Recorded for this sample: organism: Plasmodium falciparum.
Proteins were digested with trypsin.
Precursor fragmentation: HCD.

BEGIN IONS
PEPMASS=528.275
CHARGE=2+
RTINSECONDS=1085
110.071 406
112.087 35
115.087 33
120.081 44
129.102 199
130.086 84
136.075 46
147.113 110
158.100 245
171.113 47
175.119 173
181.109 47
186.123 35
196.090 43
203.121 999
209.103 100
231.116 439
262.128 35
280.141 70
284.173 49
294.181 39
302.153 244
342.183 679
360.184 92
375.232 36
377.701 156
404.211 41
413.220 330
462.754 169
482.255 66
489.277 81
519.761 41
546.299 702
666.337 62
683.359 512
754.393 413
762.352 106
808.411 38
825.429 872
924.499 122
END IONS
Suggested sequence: MVAAHGNSLR
Confidence: 0.99
PTMs: none
Monoisotopic mass: 1054.5342 Da
Bond coverage: 8 of 9
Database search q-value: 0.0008
Measured neutral mass: 1054.535 Da
Fragment annotation:
y1	175.119
y3	375.232
y4	489.277
y5	546.299
y6	683.359
y6^2	342.183
y7	754.393
y7^2	377.701
y8	825.429
y8^2	413.220
y9	924.499
y9^2	462.754
b2	231.116
b3	302.153
y6-NH3	666.337
y8-NH3	808.411
y8-H2O^2	404.211
a2	203.121
parent-NH3^2	519.761
int VA	171.113
int AH-CO	181.109
int AH	209.103
int AAH	280.141
immonium H	110.071
immonium R-NH3	112.087